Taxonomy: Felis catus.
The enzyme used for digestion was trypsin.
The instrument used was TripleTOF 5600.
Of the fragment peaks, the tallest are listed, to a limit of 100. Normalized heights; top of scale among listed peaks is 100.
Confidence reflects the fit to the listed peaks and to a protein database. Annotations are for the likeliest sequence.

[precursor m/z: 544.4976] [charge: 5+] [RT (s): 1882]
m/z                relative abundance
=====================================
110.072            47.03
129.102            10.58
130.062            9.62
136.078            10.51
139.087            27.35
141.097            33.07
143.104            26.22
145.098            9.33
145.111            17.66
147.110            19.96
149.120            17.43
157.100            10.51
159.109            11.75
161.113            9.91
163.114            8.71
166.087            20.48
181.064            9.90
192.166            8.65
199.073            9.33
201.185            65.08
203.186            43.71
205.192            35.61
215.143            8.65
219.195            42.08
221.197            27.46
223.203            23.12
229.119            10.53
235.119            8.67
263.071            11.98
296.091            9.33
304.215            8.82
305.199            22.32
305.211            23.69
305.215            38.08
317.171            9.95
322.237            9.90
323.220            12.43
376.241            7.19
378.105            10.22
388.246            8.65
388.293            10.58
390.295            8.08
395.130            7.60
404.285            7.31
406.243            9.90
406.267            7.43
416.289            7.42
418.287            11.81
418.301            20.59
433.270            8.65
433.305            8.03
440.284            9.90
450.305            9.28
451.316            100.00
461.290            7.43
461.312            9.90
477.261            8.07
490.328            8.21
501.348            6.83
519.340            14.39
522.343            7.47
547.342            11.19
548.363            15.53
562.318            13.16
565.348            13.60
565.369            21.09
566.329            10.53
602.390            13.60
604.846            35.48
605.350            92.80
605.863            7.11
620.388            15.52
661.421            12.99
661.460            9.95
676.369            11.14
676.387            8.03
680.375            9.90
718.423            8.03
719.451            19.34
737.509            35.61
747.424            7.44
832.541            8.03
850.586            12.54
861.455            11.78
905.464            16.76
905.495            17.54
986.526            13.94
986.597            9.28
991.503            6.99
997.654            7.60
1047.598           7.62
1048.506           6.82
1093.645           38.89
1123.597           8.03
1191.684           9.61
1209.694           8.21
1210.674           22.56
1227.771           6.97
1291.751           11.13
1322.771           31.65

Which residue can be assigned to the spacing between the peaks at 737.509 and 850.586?
Gap 113.077: leucine or isoleucine (L/I), residue mass 113.084.

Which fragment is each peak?
451.316 → y1
565.369 → y2
991.503 → y14 2+
737.509 → b1
850.586 → b2
490.328 → b3 2+
1209.694 → b5
605.350 → b5 2+
1322.771 → b6
718.423 → b7 2+
433.305 → y1-H2O
905.464 → y5-NH3
1191.684 → b5-H2O
680.375 → p 4+
305.211 → intact tag

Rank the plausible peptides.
{"(itraq8)-K(itraq8)LEDDILVM(ox)DDQNNK(itraq8)": "99%"}

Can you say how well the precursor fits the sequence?
-5.8 ppm, based on a calculated m/z of 544.5008.

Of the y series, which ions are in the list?
y1, y2 and y14.

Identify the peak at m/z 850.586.
m/z 850.586: b2, the first 2 residues (KL), charge 1+.

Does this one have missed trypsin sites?
After K1; 1 in total.